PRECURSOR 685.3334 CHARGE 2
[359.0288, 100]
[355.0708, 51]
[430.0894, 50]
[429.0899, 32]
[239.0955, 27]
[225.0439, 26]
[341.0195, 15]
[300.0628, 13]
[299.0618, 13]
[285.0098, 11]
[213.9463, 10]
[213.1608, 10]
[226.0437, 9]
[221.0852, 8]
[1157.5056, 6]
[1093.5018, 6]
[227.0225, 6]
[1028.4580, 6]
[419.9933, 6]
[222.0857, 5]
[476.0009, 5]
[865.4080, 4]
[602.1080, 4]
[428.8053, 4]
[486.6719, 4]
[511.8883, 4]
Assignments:
- b(2), 213.1608
- y(6), 865.4080
- y(7), 1028.4580
- y(8), 1157.5056
Leading candidate: IVEYEK[Lactyl]EMEK
P(correct): 0.35
Also possible: none
Neutral mass: 1368.652 Da

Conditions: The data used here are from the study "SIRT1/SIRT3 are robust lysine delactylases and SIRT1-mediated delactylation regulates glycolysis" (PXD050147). Species of origin: Homo sapiens. Recorded for this sample: strain: HepG2; material: cells; health: hepatoblastoma; genotype: wild type; extract: lysine lactylation peptide enrichment (pan anti-Kla). The digestion used trypsin. For these measurements the instrument was Q Exactive HF and fragmentation was done by HCD.